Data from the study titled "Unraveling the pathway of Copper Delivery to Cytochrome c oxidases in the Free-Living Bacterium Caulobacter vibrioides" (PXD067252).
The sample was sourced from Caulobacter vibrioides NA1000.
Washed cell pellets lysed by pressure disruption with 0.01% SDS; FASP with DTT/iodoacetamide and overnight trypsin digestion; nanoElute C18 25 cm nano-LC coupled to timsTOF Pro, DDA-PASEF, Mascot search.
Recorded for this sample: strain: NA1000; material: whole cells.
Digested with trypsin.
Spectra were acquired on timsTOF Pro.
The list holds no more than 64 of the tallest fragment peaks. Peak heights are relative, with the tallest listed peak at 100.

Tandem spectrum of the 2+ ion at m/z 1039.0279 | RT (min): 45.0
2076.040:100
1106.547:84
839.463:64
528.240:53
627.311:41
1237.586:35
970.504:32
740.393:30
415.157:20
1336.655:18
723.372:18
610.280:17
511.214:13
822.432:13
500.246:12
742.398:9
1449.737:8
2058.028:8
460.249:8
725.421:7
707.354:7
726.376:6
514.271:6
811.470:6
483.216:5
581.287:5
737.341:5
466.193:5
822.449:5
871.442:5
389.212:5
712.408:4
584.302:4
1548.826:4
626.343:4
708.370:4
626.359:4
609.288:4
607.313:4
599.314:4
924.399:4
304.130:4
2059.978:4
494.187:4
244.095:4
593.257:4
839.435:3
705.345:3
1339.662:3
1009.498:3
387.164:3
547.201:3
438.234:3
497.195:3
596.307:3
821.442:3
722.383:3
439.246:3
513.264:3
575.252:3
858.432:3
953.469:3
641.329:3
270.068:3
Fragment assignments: 389.21 y3 +VDR, 460.25 y4 +A, 607.31 y5 +F, 708.37 y6 +T, 1009.50 y9 +SDV, 1106.55 y10 +P, 1237.59 y11 +M, 1336.66 y12 +V, 1449.74 y13 +L, 1548.83 y14 +V, 415.16 b4, 528.24 b5 +I, 627.31 b6 +V, 740.39 b7 +L, 839.46 b8 +V, 970.50 b9 +M, 822.45 y15-18^2, 270.07 b3-17, 511.21 b5-17, 610.28 b6-17, 722.38 b7-18, 723.37 b7-17, 821.44 b8-18, 822.43 b8-17, 953.47 b9-17, 387.16 a4, 500.25 a5, 599.31 a6, 811.47 a8, 2076.04 precursor, 244.10 int. DQ
Suggested sequence: NGDQIVLVMPSDVTFAVDR selected as M+1 - 90%
Elemental formula: C90H146N24O30S
Matched intensity: 81%
Bonds covered: 11 of 18
Precursor neutral mass: 2076.041 Da (M+1 peak)